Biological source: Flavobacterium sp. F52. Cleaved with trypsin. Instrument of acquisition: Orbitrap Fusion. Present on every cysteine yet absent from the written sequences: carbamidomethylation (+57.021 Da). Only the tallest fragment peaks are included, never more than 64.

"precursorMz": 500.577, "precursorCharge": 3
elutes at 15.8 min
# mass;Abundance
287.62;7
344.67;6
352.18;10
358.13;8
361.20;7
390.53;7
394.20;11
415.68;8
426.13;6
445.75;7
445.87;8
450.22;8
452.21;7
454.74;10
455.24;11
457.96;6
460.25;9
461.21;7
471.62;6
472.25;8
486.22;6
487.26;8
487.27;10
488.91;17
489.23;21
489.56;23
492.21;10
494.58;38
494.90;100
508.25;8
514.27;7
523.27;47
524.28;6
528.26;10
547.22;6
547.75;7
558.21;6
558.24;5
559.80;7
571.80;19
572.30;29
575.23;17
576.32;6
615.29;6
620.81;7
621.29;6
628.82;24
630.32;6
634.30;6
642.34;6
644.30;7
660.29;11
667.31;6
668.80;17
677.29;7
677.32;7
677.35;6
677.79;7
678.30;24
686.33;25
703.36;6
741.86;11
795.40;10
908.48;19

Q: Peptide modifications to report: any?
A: Negative.

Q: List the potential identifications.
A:
1. QDNPHLTDRFEK - confident, 99%

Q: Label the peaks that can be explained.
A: 287.62 -> b5-18^2 | 358.13 -> b3 | 454.74 -> y7^2 | 455.24 -> y7^2 M+1 | 461.21 -> b8^2 | 494.58 -> precursor-18^3 | 494.90 -> precursor-17^3 | 514.27 -> y8-18^2 | 523.27 -> y8^2 | 571.80 -> y9^2 | 628.82 -> y10^2 | 668.80 -> b11-17^2 | 686.33 -> y11^2 | 795.40 -> y6 | 908.48 -> y7